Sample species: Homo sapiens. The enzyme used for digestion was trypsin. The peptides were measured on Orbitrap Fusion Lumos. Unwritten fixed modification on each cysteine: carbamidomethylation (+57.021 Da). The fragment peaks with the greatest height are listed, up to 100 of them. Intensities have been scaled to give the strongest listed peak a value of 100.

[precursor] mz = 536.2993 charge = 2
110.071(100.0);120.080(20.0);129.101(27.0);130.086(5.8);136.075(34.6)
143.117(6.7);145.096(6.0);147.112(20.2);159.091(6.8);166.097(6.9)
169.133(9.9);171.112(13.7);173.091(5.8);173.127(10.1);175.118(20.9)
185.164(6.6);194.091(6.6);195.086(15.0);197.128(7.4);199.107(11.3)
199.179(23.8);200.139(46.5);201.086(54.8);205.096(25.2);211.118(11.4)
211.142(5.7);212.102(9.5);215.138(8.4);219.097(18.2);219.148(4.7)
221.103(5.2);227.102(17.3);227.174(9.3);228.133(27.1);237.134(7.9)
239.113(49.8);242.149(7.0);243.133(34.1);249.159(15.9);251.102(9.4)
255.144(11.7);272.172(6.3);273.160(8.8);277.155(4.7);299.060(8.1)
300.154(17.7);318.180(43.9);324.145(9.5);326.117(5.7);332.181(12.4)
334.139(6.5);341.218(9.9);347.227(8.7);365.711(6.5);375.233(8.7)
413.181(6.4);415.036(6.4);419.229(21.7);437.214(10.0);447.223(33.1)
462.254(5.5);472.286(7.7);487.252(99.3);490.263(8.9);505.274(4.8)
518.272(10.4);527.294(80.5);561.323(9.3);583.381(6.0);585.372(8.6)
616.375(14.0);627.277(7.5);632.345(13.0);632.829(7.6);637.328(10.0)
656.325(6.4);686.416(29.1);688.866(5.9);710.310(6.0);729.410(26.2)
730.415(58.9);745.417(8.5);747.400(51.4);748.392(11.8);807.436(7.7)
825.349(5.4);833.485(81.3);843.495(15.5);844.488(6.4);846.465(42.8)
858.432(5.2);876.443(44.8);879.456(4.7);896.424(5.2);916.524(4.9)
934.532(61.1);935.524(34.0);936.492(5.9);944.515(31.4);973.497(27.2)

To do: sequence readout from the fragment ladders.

The 2+ precursor at m/z 536.2993 corresponds to a neutral mass of 1070.584 Da.

The y ions, taken from the C-terminus, build up from water plus a proton (19.018):
y1 175.118: +156.100 = R
y2 272.172: +97.054 = P
y4 472.286: +200.114 = perhaps L/I + S, or T + V (order unknown)
y5 585.372: +113.086 = L/I
y6 686.416: +101.044 = T
y7 833.485: +147.069 = F
y8 934.532: +101.047 = T
Delta (MH+ - last y): 137.06 = H

From these steps alone: HTFTL(200.114 Da)PR. Each L may be isoleucine.

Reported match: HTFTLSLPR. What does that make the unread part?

200.114 Da is SL, whose residues add up to 200.116.
Its calculated mass is 1070.587 Da, and the precursor gives 1070.584.

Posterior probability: 99%
Assignments:
110.071: Imm-H
833.485: y7
527.294: parent-H2O^2
934.532: y8
239.113: b2
686.416: y6
228.133: y4-NH3^2
175.118: y1
120.080: Imm-F
255.144: y2-NH3
211.118: a2
585.372: y5
472.286: y4
272.172: y2
221.103: b2-H2O
916.524: y8-H2O
Another precursor seems to contribute: VPEWVDTVK/2 at m/z 536.79, with y1 147.112, b2 197.128, y3 347.227, y4 462.254, y5 561.323, y6 747.400, y7 876.443, y8 973.497